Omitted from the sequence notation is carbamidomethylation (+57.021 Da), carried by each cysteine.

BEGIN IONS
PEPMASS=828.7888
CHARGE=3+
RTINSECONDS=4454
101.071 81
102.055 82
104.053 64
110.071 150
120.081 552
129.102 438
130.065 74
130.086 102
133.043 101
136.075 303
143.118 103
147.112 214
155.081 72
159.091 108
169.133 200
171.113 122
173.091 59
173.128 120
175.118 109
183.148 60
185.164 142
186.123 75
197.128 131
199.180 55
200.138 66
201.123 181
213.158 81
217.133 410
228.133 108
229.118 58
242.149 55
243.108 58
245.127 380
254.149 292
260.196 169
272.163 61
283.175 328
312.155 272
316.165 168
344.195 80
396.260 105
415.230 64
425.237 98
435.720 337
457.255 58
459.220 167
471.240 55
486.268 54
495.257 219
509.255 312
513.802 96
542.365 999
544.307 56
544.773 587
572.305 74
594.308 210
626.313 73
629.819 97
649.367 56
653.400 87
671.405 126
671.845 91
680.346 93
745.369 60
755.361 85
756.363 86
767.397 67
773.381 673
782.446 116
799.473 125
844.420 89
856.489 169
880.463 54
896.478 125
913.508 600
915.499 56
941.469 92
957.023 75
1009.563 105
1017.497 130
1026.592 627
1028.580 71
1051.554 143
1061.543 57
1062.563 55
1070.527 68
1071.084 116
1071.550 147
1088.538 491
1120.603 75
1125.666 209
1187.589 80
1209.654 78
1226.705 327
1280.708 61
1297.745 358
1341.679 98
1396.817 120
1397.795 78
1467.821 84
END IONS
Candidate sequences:
1. PFVDLSNPFAVATVLNQEPGKLK (45%)
2. FPVDLSNPFAVATVLNQEPGKLK (30%)
These differ by one swap of neighbours.
Annotated peaks (best match): 542.365 -> y5; 773.381 -> b7; 1026.592 -> y9; 913.508 -> y8; 120.081 -> imm F; 1088.538 -> b10; 129.102 -> y1-H2O; 217.133 -> a2; 245.127 -> b2; 1297.745 -> y12; 283.175 -> internal-PGK; 1226.705 -> y11; 147.112 -> y1; 1125.666 -> y10; 201.123 -> internal-LS; 260.196 -> y2; 856.489 -> y16++; 316.165 -> internal-PFA; 459.220 -> b4; 185.164 -> internal-VL-CO; 1017.497 -> b9; 671.405 -> y6; 799.473 -> y7; 896.478 -> y8-NH3; 171.113 -> internal-AV; 173.128 -> internal-LS-CO; 1396.817 -> y13; 782.446 -> y7-NH3; 1071.084 -> y20++; 228.133 -> internal-LN; 1009.563 -> y9-NH3; 396.260 -> internal-PGKL; 143.118 -> internal-AV-CO; 130.086 -> y1-NH3; 1341.679 -> b13-H2O; 513.802 -> y9++; 653.400 -> y6-H2O; 756.363 -> b7-NH3; 755.361 -> b7-H2O; 102.055 -> imm E; 101.071 -> imm Q; 213.158 -> internal-VL; 344.195 -> b3; 957.023 -> y18++; 186.123 -> internal-GK; 1120.603 -> y21++; 572.305 -> b5; 155.081 -> internal-PG; 1070.527 -> b10-H2O; 200.138 -> internal-LN-CO; 415.230 -> internal-PFAV; 1280.708 -> y12-NH3; 173.091 -> internal-AT; 243.108 -> internal-NQ; 457.255 -> y8++; 229.118 -> internal-DL; 649.367 -> y12++; 544.307 -> a5; 1062.563 -> y20-NH3++; 242.149 -> internal-AVA; 486.268 -> internal-PFAVA

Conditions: Material from Homo sapiens was analysed. Sample details: material: ejaculated spermatozoa. Digestion: trypsin. For these spectra the fragmentation method was HCD.